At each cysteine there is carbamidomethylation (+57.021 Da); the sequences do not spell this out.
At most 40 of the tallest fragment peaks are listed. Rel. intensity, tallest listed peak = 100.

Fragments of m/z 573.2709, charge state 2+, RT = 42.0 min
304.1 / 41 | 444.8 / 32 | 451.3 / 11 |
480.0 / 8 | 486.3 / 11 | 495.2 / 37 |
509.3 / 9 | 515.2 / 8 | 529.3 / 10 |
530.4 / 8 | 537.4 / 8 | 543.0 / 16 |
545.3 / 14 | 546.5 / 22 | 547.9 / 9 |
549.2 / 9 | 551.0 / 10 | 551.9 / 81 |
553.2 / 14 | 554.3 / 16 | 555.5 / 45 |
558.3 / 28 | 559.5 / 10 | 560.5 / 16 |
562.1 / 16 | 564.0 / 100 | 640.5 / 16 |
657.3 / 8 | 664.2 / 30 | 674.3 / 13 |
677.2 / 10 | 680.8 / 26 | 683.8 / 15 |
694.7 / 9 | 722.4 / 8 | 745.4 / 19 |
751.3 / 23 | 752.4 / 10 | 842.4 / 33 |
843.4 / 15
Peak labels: y2 304.1 | y6 751.3 | y7++ 444.8 | y8++ 495.2 | b7 842.4 | y4-NH3 549.2 | y5-NH3 677.2 | prec-H2O++ 564.0 | y6 isotope 752.4 | b7 isotope 843.4
Shortlist: {"[Carbamyl]-ITHGQFDER": "85%"}
Molecular formula: C48H72N16O17
Monoisotopic mass: 1144.5261 Da
Error: +1.0 ppm
Organism: Mus musculus
Precursor neutral mass: 1144.527 Da
Stretches of unproven order: G4-D7, E8-R9

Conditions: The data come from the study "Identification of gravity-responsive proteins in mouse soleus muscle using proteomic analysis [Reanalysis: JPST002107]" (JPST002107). The biological material was derived from Mus musculus. The peptides result from digestion with trypsin. Instrument: LTQ Orbitrap Elite, CID. Fragments were measured at unit resolution, so match them within 0.5 m/z.